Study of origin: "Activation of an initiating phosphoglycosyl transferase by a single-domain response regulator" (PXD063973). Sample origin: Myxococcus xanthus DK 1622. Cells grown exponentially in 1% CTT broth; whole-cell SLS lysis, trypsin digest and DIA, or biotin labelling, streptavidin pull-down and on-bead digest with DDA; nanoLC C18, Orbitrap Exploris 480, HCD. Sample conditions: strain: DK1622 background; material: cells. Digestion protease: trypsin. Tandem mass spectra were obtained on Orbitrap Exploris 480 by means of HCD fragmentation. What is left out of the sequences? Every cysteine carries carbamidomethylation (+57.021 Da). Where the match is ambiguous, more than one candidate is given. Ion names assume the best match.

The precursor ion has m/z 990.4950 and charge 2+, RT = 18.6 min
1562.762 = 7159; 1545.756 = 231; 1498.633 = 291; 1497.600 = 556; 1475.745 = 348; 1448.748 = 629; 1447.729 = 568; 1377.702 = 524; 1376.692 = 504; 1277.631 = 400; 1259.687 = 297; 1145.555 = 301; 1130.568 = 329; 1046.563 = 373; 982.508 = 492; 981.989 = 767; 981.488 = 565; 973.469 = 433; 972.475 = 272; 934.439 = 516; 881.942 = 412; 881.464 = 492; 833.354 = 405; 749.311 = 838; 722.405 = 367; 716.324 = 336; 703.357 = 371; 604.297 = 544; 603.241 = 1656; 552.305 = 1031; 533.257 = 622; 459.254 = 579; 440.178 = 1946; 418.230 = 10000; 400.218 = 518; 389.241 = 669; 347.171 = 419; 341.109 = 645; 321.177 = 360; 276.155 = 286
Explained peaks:
y3 +SSK: 321.177
y4 +P: 418.230
y5 +D: 533.257
y6 +A: 604.297
y7 +V: 703.357
y10 +PVF: 1046.563
y12 +GR: 1259.687
y14 +SE: 1475.745
b3 +FAQ: 347.171
b9: 934.439
b11 +PV: 1130.568
b12 +F: 1277.631
b13 +V: 1376.692
b14 +A: 1447.729
b15 +D: 1562.762
y4-H2O: 400.218
b15-NH3: 1545.756
parent-H2O++: 981.488
parent-NH3++: 981.989
b13 M+1: 1377.702
Proposed peptides:
* FAQASSEGRPVFVADPSSK (98%)
PTMs: none; Precursor error: +0.3 ppm; Share of listed intensity explained: 67%; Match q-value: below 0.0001; Stretches of unproven order: F1-Q3, A4-S5, S6-E7, G8-R9, P10-V11, S17-K19